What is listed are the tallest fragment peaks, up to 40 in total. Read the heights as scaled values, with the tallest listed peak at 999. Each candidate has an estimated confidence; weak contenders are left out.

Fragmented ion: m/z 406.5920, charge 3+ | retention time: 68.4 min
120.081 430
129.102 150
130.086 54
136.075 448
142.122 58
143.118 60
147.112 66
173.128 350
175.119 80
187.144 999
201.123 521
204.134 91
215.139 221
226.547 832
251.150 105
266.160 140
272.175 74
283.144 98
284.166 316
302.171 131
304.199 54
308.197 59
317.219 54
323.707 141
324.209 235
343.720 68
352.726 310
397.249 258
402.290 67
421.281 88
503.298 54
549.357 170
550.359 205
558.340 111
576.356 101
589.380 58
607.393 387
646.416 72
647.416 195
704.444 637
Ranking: {"TLSLVPPIIHK": 0.99}
PTMs: none
Chemical formula: C58H100N14O14
Precursor error: -0.1 ppm
Explained intensity: 51%
Cleavages seen: 5 of 10
Taxon: Fervidobacterium changbaicum
Order not fixed by the main ion series: T1-L2, L4-V5, P7-H10
Peak annotations:
y(1)-H2O+ 129.10
y(1)-NH3+ 130.09
y(1)+ 147.11
LS-CO internal 173.13
a(2)+ 187.14
LS internal 201.12
b(2)+ 215.14
IH internal 251.15
y(2)-H2O+ 266.16
b(3)+ 302.17
y(5)++ 304.20
PPI internal 308.20
y(6)++ 352.73
PPII internal 421.28
PPIIH internal 558.34
y(5)+ 607.39
y(6)+ 704.44

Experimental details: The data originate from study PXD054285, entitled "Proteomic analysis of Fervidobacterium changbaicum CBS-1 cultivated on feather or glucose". Organism(s): Fervidobacterium changbaicum. Sample conditions: strain: CBS-1; genome: CP026721. Cleaved with trypsin. Spectra were acquired on Orbitrap Exploris 480.